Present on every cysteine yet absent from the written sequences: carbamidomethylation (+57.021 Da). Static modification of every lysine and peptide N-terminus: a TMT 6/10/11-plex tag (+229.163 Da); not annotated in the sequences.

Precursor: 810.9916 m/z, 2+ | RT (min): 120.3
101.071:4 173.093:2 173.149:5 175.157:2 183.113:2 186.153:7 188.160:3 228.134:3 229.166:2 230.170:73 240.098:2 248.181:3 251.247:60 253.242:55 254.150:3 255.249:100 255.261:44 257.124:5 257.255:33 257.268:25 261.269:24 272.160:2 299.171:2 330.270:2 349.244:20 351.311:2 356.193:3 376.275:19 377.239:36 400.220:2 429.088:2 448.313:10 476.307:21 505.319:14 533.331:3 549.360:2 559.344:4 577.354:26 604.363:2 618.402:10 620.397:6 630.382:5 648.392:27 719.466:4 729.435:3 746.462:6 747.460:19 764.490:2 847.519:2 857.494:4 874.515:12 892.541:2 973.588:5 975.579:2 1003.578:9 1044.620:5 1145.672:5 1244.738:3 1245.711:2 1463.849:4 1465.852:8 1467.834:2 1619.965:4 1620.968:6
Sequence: FVTAVQQIEK (confidence 99%)
Molecular formula: C69[13C]8H127N15[15N]2O20
Mass error: +2.1 ppm
Peak annotations: 101.071 (imm(Q)), 230.170 (cleaved tag), 254.150 (int(VTA-H2O)), 272.160 (int(VTA)), 299.171 (int(AVQ)), 349.244 (a1), 356.193 (int(VQQ)), 376.275 (y1), 377.239 (b1), 400.220 (int(TAVQ)), 448.313 (a2), 476.307 (b2), 505.319 (y2), 549.360 (a3), 559.344 (b3-H2O), 577.354 (b3), 618.402 (y3), 620.397 (a4), 630.382 (b4-H2O), 648.392 (b4), 719.466 (a5), 729.435 (y4-NH3), 746.462 (y4), 747.460 (b5), 874.515 (y5), 973.588 (y6), 975.579 (a7), 1003.578 (b7), 1044.620 (y7), 1145.672 (y8), 1244.738 (y9), 1245.711 (b9), 1620.968 (precursor)

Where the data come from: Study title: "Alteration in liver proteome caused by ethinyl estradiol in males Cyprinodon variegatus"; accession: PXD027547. This one is from Cyprinodon variegatus. Recorded for this sample: run type: fraction series; material: liver; sex: male; TMT mix: 5 ethinyl estradiol 100 ng/L pools and 5 solvent control (DMSO) pools; time: 7 days exposure. Protease: trypsin. Run on LTQ Orbitrap Elite.